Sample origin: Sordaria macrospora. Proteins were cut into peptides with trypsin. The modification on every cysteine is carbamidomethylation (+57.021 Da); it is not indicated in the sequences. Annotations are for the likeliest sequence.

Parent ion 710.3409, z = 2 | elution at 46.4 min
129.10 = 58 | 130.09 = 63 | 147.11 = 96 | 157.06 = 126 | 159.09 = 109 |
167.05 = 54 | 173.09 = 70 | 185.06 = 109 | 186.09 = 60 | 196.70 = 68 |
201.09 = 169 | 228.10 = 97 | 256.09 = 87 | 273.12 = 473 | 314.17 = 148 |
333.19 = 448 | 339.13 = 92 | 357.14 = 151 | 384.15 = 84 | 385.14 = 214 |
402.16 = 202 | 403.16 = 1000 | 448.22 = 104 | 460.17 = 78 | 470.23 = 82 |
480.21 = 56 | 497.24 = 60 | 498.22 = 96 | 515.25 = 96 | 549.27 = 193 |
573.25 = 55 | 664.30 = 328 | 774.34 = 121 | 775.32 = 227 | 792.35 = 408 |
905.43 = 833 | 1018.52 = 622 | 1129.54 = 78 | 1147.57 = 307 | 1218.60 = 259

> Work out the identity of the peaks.
147.11	y1
333.19	y2
448.22	y3
549.27	y4
664.30	y5
792.35	y6
905.43	y7
1018.52	y8
1147.57	y9
1218.60	y10
273.12	b3
402.16	b4
515.25	b5
129.10	y1-H2O
130.09	y1-NH3
774.34	y6-H2O
775.32	y6-NH3
185.06	b2-NH3
256.09	b3-NH3
384.15	b4-H2O
385.14	b4-NH3
497.24	b5-H2O
498.22	b5-NH3
173.09	int AE-CO
186.09	int NA
201.09	int AE
314.17	int AEL
460.17	int QDTD
159.09	Imm-W

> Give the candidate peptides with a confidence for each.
{"SNAELLQDTDWK": 0.99}

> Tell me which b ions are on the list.
b3, b4 and b5.

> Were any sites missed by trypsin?
No missed cleavages.